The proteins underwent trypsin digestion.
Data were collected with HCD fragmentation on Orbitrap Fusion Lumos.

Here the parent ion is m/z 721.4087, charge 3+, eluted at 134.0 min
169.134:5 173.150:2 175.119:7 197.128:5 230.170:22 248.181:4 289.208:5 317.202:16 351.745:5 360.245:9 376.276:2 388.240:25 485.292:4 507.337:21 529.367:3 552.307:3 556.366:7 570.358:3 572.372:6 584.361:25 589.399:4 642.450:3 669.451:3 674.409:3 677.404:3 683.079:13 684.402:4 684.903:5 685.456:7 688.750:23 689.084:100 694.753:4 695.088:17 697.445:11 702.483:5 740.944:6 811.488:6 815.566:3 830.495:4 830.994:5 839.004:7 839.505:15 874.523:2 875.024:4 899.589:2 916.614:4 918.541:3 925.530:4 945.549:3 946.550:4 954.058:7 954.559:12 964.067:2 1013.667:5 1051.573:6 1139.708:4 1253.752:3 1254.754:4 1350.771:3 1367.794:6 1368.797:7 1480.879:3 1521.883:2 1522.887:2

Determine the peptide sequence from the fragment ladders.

Precursor (3+) at m/z 721.4087: neutral mass 2161.204 Da.

The y ions, taken from the C-terminus, build up from water plus a proton (19.018):
y1 175.119: +156.101 = R
y3 589.399: +414.280 = possibly G + K(+229.16)
y4 702.483: +113.084 = L/I
y5 815.566: +113.083 = L/I
y6 916.614: +101.048 = T
y7 1013.667: +97.053 = P
Beyond the last y ion, up to the whole peptide (MH+): 1148.54 = a gap (residues unknown)

Stepping through the b ions from the N-terminus, beginning from a proton (1.007):
b1 317.202: +316.195 = S with the terminal +229.16
b2 388.240: +71.038 = A
b3 485.292: +97.052 = P
b4 584.361: +99.069 = V
b5 697.445: +113.084 = L/I
b6 811.488: +114.043 = N
b7 925.530: +114.042 = N

From b 925.530, y 1013.667 and the neutral mass: 224.02 = a gap (residues unknown)

What the steps support is (tmt)-SAPVLNN[224.02 Da]PTLL[414.280 Da]R; they leave the rest open. Mass does not tell L from I, so L stands for either.

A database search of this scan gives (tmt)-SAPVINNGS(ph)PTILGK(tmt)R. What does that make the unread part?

- GS(ph): calculated 224.020, observed 224.02
- GK(tmt): calculated 414.279, observed 414.280
Total: 2161.203 Da calculated, 2161.204 Da from the precursor.

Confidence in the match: 0.99
Fragment annotation: 169.13 is internal-PV-CO, 175.12 is y1, 197.13 is internal-PV, 230.17 is cleaved tag, 289.21 is a1, 317.20 is b1, 351.75 is y4++, 360.25 is a2, 388.24 is b2, 485.29 is b3, 507.34 is y7++, 556.37 is a4, 570.36 is y9-H3PO4++, 572.37 is y3-NH3, 584.36 is b4, 589.40 is y3, 669.45 is a5, 684.40 is y11-H3PO4++, 684.90 is y11-H3PO4++ isotope, 685.46 is y4-NH3, 688.75 is parent-H3PO4+++, 697.45 is b5, 702.48 is y4, 740.94 is y12-H3PO4++, 811.49 is b6, 815.57 is y5, 839.00 is y14-H3PO4++, 874.52 is y15-H3PO4++, 875.02 is y15-H3PO4++ isotope, 899.59 is y6-NH3, 916.61 is y6, 925.53 is b7, 1013.67 is y7, 1051.57 is b9-H3PO4, 1139.71 is y9-H3PO4, 1253.75 is y10-H3PO4, 1254.75 is y10-H3PO4 isotope, 1367.79 is y11-H3PO4, 1368.80 is y11-H3PO4 isotope, 1480.88 is y12-H3PO4